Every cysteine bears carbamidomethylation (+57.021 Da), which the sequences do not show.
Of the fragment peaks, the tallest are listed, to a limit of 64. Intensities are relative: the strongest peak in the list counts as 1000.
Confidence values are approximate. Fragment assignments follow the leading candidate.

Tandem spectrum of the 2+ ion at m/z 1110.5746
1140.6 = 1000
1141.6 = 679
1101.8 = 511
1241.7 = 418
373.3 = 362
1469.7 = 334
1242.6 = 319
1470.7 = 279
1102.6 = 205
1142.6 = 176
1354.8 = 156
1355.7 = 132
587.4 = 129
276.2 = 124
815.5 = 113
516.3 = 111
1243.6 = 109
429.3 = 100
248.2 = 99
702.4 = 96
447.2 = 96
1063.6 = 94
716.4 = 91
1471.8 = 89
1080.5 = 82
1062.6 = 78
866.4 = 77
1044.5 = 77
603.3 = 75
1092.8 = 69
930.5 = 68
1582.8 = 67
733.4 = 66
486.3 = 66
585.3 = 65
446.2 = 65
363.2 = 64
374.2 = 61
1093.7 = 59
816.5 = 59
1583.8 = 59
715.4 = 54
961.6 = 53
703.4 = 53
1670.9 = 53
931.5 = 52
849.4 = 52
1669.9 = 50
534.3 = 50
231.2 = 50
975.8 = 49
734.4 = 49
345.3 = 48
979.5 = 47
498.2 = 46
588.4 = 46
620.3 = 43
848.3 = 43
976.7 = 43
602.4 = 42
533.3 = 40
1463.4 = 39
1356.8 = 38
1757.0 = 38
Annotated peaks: 248.2 a2; 276.2 b2 or y2; 345.3 b3-H2O; 363.2 b3; 373.3 y3; 374.2 y3 isotope; 446.2 b4-H2O; 447.2 b4-NH3; 486.3 y4; 533.3 b5-H2O; 534.3 b5-NH3; 587.4 y5; 588.4 y5 isotope; 620.3 b6-H2O; 702.4 y6; 703.4 y6 isotope; 733.4 b7-H2O; 815.5 y7; 816.5 y7 isotope; 848.3 b8-H2O; 849.4 b8-NH3; 866.4 b8; 930.5 y8; 961.6 b9-H2O; 979.5 b9; 1062.6 b10-H2O; 1063.6 b10-NH3; 1080.5 b10; 1101.8 parent-H2O^2; 1140.6 y10; 1141.6 y10 isotope; 1241.7 y11; 1242.6 y11 isotope; 1354.8 y12; 1355.7 y12 isotope; 1469.7 y13; 1470.7 y13 isotope; 1582.8 y14; 1583.8 y14 isotope; 1669.9 y15; 1670.9 y15 isotope; 1757.0 y16
Putative peptide: QFSTSSIDLTPLDIDTLPTR
Est. probability: 0.99
Calculated monoisotopic mass: 2219.1321 Da | Matched intensity: 79% | Bonds covered: 14 of 19 | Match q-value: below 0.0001 | Precursor neutral mass: 2219.135 Da

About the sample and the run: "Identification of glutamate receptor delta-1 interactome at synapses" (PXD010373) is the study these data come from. Sample organism: Mus musculus. The study maps proteins that bind the glutamate receptor delta-1 (GluD1) at developing synapses, to explain how it organises inhibitory synapses. GluD1 was immunoprecipitated from synaptic membrane fractions of postnatal day 15 mouse brains in three independent replicates, each compared with a control pull-down using total rabbit IgG. Experimental condition: strain: Swiss; material: brain synaptic membrane fraction; time: postnatal day 15; extract: immunoprecipitation, on-bead tryptic digest. Digestion was done with trypsin. Setup: Orbitrap Fusion Lumos, HCD. The fragment scans are low resolution (about ±0.5 m/z).